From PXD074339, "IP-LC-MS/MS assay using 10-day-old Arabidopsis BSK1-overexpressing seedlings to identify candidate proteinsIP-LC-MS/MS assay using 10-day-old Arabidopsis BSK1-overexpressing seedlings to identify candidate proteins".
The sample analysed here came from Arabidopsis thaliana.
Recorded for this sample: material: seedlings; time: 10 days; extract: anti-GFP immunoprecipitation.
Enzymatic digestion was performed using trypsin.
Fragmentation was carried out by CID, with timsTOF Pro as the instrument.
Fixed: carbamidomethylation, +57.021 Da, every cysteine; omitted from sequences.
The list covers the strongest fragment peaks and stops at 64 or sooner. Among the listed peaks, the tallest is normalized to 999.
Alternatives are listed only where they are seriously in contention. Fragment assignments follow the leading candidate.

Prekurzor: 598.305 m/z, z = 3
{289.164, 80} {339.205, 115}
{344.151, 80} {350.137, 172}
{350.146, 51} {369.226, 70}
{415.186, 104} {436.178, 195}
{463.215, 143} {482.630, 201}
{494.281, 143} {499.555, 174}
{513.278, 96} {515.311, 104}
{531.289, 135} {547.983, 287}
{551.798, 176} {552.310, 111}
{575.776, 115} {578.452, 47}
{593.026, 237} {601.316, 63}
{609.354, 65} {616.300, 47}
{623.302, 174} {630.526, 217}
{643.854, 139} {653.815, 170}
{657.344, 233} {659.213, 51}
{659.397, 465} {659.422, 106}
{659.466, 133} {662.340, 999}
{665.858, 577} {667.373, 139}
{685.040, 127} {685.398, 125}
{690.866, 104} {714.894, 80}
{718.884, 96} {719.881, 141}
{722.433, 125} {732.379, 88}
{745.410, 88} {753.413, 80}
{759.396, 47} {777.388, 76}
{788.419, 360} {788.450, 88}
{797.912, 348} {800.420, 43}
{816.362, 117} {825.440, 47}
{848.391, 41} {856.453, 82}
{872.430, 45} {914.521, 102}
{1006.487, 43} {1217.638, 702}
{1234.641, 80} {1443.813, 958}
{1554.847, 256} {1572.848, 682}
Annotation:
y2: 289.164
b3: 350.137
int IDDA: 415.186
b4: 463.215
y8++: 494.281
y4-H2O: 513.278
y4: 531.289
y9++: 551.798
b11-NH3++: 623.302
y11-NH3++: 657.344
y11++: 665.858
y6: 788.419
y13: 1572.848
Potential peptides:
  GYEIIDDAKEKIENR, near certain, 99%
Elemental formula: C77H125N21O28; Theoretical neutral mass: 1791.9003 Da; Share of listed intensity explained: 27%; Measured neutral mass: 1791.893 Da